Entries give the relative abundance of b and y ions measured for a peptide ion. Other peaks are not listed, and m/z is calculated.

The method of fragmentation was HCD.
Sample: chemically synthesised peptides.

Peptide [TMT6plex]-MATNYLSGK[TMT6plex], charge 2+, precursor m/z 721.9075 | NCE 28
361.211 100 b1
432.248 50 b2
433.297 50 y2
520.329 100 y3
633.413 50 y4
810.402 50 b5
1082.604 50 y8

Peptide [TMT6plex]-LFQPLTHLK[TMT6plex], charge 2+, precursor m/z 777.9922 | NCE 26
343.254 45 b1
376.276 42 y1
489.360 32 y2
490.323 28 b2
606.869 8 y8++
618.381 81 b3
626.419 11 y3
727.466 14 y4
828.518 8 b5
929.566 15 b6
937.603 100 y6
1065.662 11 y7
1066.625 32 b7
1179.709 11 b8
1212.730 33 y8

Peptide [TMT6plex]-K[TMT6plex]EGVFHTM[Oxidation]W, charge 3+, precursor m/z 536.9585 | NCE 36
205.097 7 y1
294.218 1 b1++
352.133 6 y2
358.739 3 b2++
387.250 6 b3++
436.784 33 b4++
510.318 100 b5++
578.848 32 b6++
629.371 6 b7++
716.471 3 b2
773.492 3 b3
872.561 11 b4
1019.629 16 b5

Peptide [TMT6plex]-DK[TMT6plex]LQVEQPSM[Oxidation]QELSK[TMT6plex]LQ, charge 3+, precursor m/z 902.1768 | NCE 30
147.076 2 y1
260.160 2 y2
345.197 6 b1
351.731 2 b2++
408.273 3 b3++
472.302 16 b4++
521.837 15 b5++
586.358 39 b6++
611.339 1 y8++
617.418 8 y3
650.387 100 b7++
698.914 5 b8++
702.455 2 b2
703.382 30 y10++
704.450 19 y4
742.430 13 b9++
767.411 3 y11++
815.947 6 b10++
817.534 16 y5
879.977 7 b11++
943.598 5 b4
944.498 9 b12++
945.496 2 y14++
946.577 12 y6
1001.040 5 b13++
1002.038 1 y15++
1042.666 6 b5
1074.636 9 y7
1171.709 11 b6
1180.667 2 y16++
1221.671 3 y8
1299.767 21 b7
1308.703 2 y9
1405.756 10 y10
1533.814 1 y11